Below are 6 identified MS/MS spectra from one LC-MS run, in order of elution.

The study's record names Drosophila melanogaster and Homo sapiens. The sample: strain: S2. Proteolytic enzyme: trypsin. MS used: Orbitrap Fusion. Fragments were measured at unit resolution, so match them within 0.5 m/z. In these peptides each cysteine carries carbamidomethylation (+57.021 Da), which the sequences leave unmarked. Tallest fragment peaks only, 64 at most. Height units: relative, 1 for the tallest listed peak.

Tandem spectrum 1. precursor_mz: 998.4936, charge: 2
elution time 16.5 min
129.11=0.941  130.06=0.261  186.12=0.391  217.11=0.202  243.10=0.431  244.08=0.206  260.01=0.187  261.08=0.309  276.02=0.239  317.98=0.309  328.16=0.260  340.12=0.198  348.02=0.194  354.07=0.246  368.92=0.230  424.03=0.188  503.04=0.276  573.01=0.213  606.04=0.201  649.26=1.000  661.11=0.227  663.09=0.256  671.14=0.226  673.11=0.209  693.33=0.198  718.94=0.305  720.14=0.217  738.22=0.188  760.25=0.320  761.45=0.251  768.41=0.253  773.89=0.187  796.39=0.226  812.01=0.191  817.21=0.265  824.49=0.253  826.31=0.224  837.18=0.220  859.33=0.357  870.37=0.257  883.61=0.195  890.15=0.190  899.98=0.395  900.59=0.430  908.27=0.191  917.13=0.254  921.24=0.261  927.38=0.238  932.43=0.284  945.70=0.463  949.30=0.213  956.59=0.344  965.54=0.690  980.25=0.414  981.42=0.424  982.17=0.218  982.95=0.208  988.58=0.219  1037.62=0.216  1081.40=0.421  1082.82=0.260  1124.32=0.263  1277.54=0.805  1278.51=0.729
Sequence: SEMEGGKPVAVVYATGSSAR 0.90
Modifications: none
Order taken from the database: S1-E2, E4-K7, P8-V9, A10-Y13, A14-R20
Peak annotations:
129.11=0.941[none]  130.06=0.261[none]  186.12=0.391[none]  217.11=0.202[b_2]  243.10=0.431[none]  244.08=0.206[none]  260.01=0.187[none]  261.08=0.309[none]  276.02=0.239[none]  317.98=0.309[none]  328.16=0.260[none]  340.12=0.198[none]  348.02=0.194[b_3]  354.07=0.246[none]  368.92=0.230[none]  424.03=0.188[none]  503.04=0.276[none]  573.01=0.213[b_6-H2O]  606.04=0.201[none]  649.26=1.000[y_7]  661.11=0.227[none]  663.09=0.256[none]  671.14=0.226[none]  673.11=0.209[none]  693.33=0.198[none]  718.94=0.305[b_7]  720.14=0.217[none]  738.22=0.188[none]  760.25=0.320[y_16++ or b_15++]  761.45=0.251[none]  768.41=0.253[none]  773.89=0.187[none]  796.39=0.226[none]  812.01=0.191[none]  817.21=0.265[none]  824.49=0.253[none]  826.31=0.224[none]  837.18=0.220[none]  859.33=0.357[none]  870.37=0.257[none]  883.61=0.195[none]  890.15=0.190[none]  899.98=0.395[none]  900.59=0.430[none]  908.27=0.191[none]  917.13=0.254[none]  921.24=0.261[none]  927.38=0.238[none]  932.43=0.284[none]  945.70=0.463[none]  949.30=0.213[none]  956.59=0.344[none]  965.54=0.690[none]  980.25=0.414[none]  981.42=0.424[none]  982.17=0.218[none]  982.95=0.208[none]  988.58=0.219[none]  1037.62=0.216[none]  1081.40=0.421[y_11]  1082.82=0.260[none]  1124.32=0.263[none]  1277.54=0.805[y_13]  1278.51=0.729[y_13 isotope]

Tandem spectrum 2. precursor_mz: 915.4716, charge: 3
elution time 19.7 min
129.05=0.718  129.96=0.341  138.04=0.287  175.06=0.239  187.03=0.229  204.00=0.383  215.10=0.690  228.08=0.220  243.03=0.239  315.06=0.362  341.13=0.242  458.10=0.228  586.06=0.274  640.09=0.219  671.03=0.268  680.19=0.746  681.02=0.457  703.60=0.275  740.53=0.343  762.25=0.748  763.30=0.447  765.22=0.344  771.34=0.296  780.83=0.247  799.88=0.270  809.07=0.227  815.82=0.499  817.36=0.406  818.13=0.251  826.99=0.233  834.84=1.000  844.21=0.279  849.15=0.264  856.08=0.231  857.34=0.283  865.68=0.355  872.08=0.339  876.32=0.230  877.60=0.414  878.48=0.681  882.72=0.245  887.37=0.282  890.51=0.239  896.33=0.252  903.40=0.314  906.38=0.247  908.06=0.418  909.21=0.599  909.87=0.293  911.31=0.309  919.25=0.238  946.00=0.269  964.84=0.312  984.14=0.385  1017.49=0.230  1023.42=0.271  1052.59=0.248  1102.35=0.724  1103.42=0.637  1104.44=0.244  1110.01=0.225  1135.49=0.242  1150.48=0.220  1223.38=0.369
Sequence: LEGGTDEDLKVLDEKPKDPVVYER 0.90
Modifications: none
Order taken from the database: L1-E2, G4-T5, D6-D8, V11-K15, P16-K17, P19-E23
Peak annotations:
129.05=0.718[none]  129.96=0.341[none]  138.04=0.287[none]  175.06=0.239[y_1]  187.03=0.229[none]  204.00=0.383[none]  215.10=0.690[a_2]  228.08=0.220[none]  243.03=0.239[b_2]  315.06=0.362[none]  341.13=0.242[none]  458.10=0.228[b_5]  586.06=0.274[none]  640.09=0.219[none]  671.03=0.268[none]  680.19=0.746[none]  681.02=0.457[none]  703.60=0.275[none]  740.53=0.343[none]  762.25=0.748[y_6]  763.30=0.447[y_6 isotope]  765.22=0.344[none]  771.34=0.296[none]  780.83=0.247[none]  799.88=0.270[none]  809.07=0.227[none]  815.82=0.499[y_21+++]  817.36=0.406[b_8]  818.13=0.251[none]  826.99=0.233[none]  834.84=1.000[none]  844.21=0.279[y_14++]  849.15=0.264[none]  856.08=0.231[none]  857.34=0.283[none]  865.68=0.355[none]  872.08=0.339[none]  876.32=0.230[none]  877.60=0.414[y_7]  878.48=0.681[none]  882.72=0.245[none]  887.37=0.282[none]  890.51=0.239[none]  896.33=0.252[none]  903.40=0.314[none]  906.38=0.247[none]  908.06=0.418[y_15++]  909.21=0.599[none]  909.87=0.293[none]  911.31=0.309[none]  919.25=0.238[none]  946.00=0.269[none]  964.84=0.312[y_16++]  984.14=0.385[none]  1017.49=0.230[none]  1023.42=0.271[none]  1052.59=0.248[none]  1102.35=0.724[y_9]  1103.42=0.637[y_9 isotope]  1104.44=0.244[none]  1110.01=0.225[none]  1135.49=0.242[none]  1150.48=0.220[none]  1223.38=0.369[y_21++]

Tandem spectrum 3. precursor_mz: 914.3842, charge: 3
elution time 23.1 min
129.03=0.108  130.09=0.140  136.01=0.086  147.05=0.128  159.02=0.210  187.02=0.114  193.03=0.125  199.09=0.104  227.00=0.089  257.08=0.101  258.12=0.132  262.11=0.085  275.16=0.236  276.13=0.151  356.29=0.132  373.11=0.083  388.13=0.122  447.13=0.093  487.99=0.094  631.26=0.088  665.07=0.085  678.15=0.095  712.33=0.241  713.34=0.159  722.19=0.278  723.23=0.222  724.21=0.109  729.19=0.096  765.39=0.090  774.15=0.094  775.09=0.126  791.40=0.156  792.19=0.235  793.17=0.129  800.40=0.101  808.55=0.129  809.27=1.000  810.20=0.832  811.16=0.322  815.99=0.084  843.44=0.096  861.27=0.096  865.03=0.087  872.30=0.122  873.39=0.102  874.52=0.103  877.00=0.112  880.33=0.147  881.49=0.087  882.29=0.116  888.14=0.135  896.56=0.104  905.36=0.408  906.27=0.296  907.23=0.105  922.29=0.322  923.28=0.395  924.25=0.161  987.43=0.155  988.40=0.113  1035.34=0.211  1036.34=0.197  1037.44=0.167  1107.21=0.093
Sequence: GYTSADNTWEPEENCDCPNLIQK 0.90
Modifications: only the fixed ones
Order taken from the database: G1-E10, P11-E13, N14-C15, P18-L20
Peak annotations:
129.03=0.108[none]  130.09=0.140[none]  136.01=0.086[Y immonium]  147.05=0.128[y_1]  159.02=0.210[W immonium]  187.02=0.114[none]  193.03=0.125[a_2]  199.09=0.104[none]  227.00=0.089[none]  257.08=0.101[y_2-H2O]  258.12=0.132[y_2-NH3]  262.11=0.085[none]  275.16=0.236[y_2]  276.13=0.151[none]  356.29=0.132[none]  373.11=0.083[none]  388.13=0.122[y_3]  447.13=0.093[none]  487.99=0.094[none]  631.26=0.088[y_10++]  665.07=0.085[none]  678.15=0.095[none]  712.33=0.241[y_6]  713.34=0.159[none]  722.19=0.278[none]  723.23=0.222[none]  724.21=0.109[none]  729.19=0.096[none]  765.39=0.090[none]  774.15=0.094[none]  775.09=0.126[none]  791.40=0.156[none]  792.19=0.235[b_8-H2O]  793.17=0.129[b_8-H2O isotope]  800.40=0.101[none]  808.55=0.129[none]  809.27=1.000[y_13++]  810.20=0.832[none]  811.16=0.322[none]  815.99=0.084[none]  843.44=0.096[none]  861.27=0.096[none]  865.03=0.087[none]  872.30=0.122[y_7]  873.39=0.102[none]  874.52=0.103[none]  877.00=0.112[none]  880.33=0.147[none]  881.49=0.087[none]  882.29=0.116[none]  888.14=0.135[none]  896.56=0.104[none]  905.36=0.408[none]  906.27=0.296[none]  907.23=0.105[none]  922.29=0.322[none]  923.28=0.395[none]  924.25=0.161[none]  987.43=0.155[y_8]  988.40=0.113[y_8 isotope]  1035.34=0.211[none]  1036.34=0.197[none]  1037.44=0.167[none]  1107.21=0.093[none]

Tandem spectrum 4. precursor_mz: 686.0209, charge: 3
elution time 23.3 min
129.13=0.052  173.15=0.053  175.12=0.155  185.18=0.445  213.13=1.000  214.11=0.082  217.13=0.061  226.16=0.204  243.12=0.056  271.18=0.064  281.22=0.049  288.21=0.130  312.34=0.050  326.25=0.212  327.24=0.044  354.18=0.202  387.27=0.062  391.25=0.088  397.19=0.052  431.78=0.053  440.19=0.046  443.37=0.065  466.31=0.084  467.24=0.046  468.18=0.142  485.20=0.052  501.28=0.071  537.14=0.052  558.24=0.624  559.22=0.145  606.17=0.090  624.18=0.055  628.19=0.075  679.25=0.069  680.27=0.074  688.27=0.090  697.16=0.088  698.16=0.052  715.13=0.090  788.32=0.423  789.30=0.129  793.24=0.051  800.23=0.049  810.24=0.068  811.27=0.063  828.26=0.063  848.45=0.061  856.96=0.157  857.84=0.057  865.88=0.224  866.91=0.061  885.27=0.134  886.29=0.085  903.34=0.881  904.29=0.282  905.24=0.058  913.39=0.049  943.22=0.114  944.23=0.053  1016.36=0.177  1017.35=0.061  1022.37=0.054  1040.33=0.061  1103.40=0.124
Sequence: IVIPQQNCSIDTEGNVLR 0.99
Modifications: only the fixed ones
Order taken from the database: I1-V2, P4-Q6, T12-E13
Peak annotations:
129.13=0.052[none]  173.15=0.053[none]  175.12=0.155[y_1]  185.18=0.445[a_2]  213.13=1.000[b_2]  214.11=0.082[none]  217.13=0.061[none]  226.16=0.204[none]  243.12=0.056[none]  271.18=0.064[none]  281.22=0.049[none]  288.21=0.130[y_2]  312.34=0.050[none]  326.25=0.212[b_3]  327.24=0.044[none]  354.18=0.202[none]  387.27=0.062[y_3]  391.25=0.088[none]  397.19=0.052[none]  431.78=0.053[none]  440.19=0.046[none]  443.37=0.065[none]  466.31=0.084[none]  467.24=0.046[none]  468.18=0.142[none]  485.20=0.052[none]  501.28=0.071[y_4]  537.14=0.052[none]  558.24=0.624[y_5]  559.22=0.145[y_5 isotope]  606.17=0.090[none]  624.18=0.055[none]  628.19=0.075[none]  679.25=0.069[b_6]  680.27=0.074[none]  688.27=0.090[none]  697.16=0.088[none]  698.16=0.052[none]  715.13=0.090[none]  788.32=0.423[y_7]  789.30=0.129[y_7 isotope]  793.24=0.051[b_7]  800.23=0.049[none]  810.24=0.068[none]  811.27=0.063[none]  828.26=0.063[none]  848.45=0.061[none]  856.96=0.157[y_15-H2O++]  857.84=0.057[none]  865.88=0.224[y_15++]  866.91=0.061[none]  885.27=0.134[y_8-H2O or b_16++]  886.29=0.085[none]  903.34=0.881[y_8]  904.29=0.282[y_8 isotope]  905.24=0.058[none]  913.39=0.049[none]  943.22=0.114[none]  944.23=0.053[none]  1016.36=0.177[y_9]  1017.35=0.061[y_9 isotope]  1022.37=0.054[none]  1040.33=0.061[b_9]  1103.40=0.124[y_10]

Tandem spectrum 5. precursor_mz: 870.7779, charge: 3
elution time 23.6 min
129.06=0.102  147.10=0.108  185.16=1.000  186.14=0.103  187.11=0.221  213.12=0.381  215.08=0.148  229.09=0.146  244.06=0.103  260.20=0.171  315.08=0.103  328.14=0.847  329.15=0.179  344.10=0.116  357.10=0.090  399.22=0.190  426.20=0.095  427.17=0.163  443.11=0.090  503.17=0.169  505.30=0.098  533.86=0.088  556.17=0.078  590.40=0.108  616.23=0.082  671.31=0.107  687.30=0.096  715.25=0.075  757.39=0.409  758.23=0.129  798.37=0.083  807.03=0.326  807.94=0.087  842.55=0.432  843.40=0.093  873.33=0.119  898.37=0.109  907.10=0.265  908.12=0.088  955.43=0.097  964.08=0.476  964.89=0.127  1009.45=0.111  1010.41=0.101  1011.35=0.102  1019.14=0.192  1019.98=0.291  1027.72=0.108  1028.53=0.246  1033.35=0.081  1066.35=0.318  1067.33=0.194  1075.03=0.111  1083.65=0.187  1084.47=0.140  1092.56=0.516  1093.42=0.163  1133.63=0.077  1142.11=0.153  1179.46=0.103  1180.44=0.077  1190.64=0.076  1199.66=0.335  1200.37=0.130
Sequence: VIDVEQNEAVGNYIGHGQAINELK 0.99
Modifications: none
Order taken from the database: V1-I2, G11-Y13, H16-Q18, N21-E22
Peak annotations:
129.06=0.102[y_1-H2O]  147.10=0.108[y_1]  185.16=1.000[a_2]  186.14=0.103[none]  187.11=0.221[none]  213.12=0.381[b_2]  215.08=0.148[none]  229.09=0.146[none]  244.06=0.103[none]  260.20=0.171[y_2]  315.08=0.103[none]  328.14=0.847[b_3]  329.15=0.179[none]  344.10=0.116[none]  357.10=0.090[none]  399.22=0.190[none]  426.20=0.095[none]  427.17=0.163[b_4]  443.11=0.090[none]  503.17=0.169[y_4]  505.30=0.098[y_9++ or y_14+++]  533.86=0.088[y_10++]  556.17=0.078[b_5]  590.40=0.108[y_11++]  616.23=0.082[y_5]  671.31=0.107[none]  687.30=0.096[y_6]  715.25=0.075[none]  757.39=0.409[y_14++]  758.23=0.129[none]  798.37=0.083[b_7]  807.03=0.326[y_15++]  807.94=0.087[none]  842.55=0.432[y_16++]  843.40=0.093[none]  873.33=0.119[none]  898.37=0.109[none]  907.10=0.265[y_17++]  908.12=0.088[none]  955.43=0.097[none]  964.08=0.476[y_18++]  964.89=0.127[none]  1009.45=0.111[y_9]  1010.41=0.101[none]  1011.35=0.102[none]  1019.14=0.192[y_19-H2O++]  1019.98=0.291[none]  1027.72=0.108[none]  1028.53=0.246[none]  1033.35=0.081[none]  1066.35=0.318[y_10]  1067.33=0.194[y_10 isotope]  1075.03=0.111[none]  1083.65=0.187[y_20-H2O++]  1084.47=0.140[none]  1092.56=0.516[y_20++]  1093.42=0.163[none]  1133.63=0.077[none]  1142.11=0.153[y_21++]  1179.46=0.103[y_11]  1180.44=0.077[y_11 isotope]  1190.64=0.076[y_22-H2O++]  1199.66=0.335[y_22++]  1200.37=0.130[none]

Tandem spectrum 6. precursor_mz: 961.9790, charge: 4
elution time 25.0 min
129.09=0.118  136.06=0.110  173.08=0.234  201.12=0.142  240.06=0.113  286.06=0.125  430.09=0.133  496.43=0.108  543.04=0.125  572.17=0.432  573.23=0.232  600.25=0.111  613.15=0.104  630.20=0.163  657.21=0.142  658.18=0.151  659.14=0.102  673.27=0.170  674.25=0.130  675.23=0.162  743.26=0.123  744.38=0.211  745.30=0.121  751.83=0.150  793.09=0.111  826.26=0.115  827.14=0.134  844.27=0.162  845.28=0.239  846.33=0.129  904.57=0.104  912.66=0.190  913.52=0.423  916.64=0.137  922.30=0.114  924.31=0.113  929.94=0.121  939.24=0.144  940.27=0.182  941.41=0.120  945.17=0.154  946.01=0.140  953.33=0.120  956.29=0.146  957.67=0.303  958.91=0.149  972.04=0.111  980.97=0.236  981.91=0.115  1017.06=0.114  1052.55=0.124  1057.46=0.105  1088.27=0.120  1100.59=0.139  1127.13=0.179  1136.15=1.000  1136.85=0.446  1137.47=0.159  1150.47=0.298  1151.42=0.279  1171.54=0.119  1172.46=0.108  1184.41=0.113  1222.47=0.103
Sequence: SLNDLSLTITTGGETAPAAAAGEGGEKAESAETATPVQTK 0.90
Modifications: none
Order taken from the database: S1-L2, N3-D4, I9-T10, T11-E14, P17-A20, A21-E32, P36-K40
Peak annotations:
129.09=0.118[y_1-H2O]  136.06=0.110[none]  173.08=0.234[a_2]  201.12=0.142[b_2]  240.06=0.113[none]  286.06=0.125[none]  430.09=0.133[b_4]  496.43=0.108[none]  543.04=0.125[b_5]  572.17=0.432[y_5]  573.23=0.232[none]  600.25=0.111[none]  613.15=0.104[b_6-NH3]  630.20=0.163[b_6]  657.21=0.142[none]  658.18=0.151[none]  659.14=0.102[none]  673.27=0.170[y_6]  674.25=0.130[none]  675.23=0.162[none]  743.26=0.123[b_7]  744.38=0.211[y_7]  745.30=0.121[y_7 isotope]  751.83=0.150[none]  793.09=0.111[none]  826.26=0.115[b_8-H2O]  827.14=0.134[none]  844.27=0.162[b_8]  845.28=0.239[y_8]  846.33=0.129[y_8 isotope]  904.57=0.104[none]  912.66=0.190[none]  913.52=0.423[none]  916.64=0.137[none]  922.30=0.114[none]  924.31=0.113[none]  929.94=0.121[y_30+++]  939.24=0.144[none]  940.27=0.182[none]  941.41=0.120[none]  945.17=0.154[none]  946.01=0.140[none]  953.33=0.120[none]  956.29=0.146[none]  957.67=0.303[none]  958.91=0.149[none]  972.04=0.111[none]  980.97=0.236[y_20++]  981.91=0.115[none]  1017.06=0.114[none]  1052.55=0.124[none]  1057.46=0.105[none]  1088.27=0.120[none]  1100.59=0.139[none]  1127.13=0.179[none]  1136.15=1.000[y_24++]  1136.85=0.446[none]  1137.47=0.159[none]  1150.47=0.298[none]  1151.42=0.279[none]  1171.54=0.119[y_25++]  1172.46=0.108[none]  1184.41=0.113[none]  1222.47=0.103[y_26++]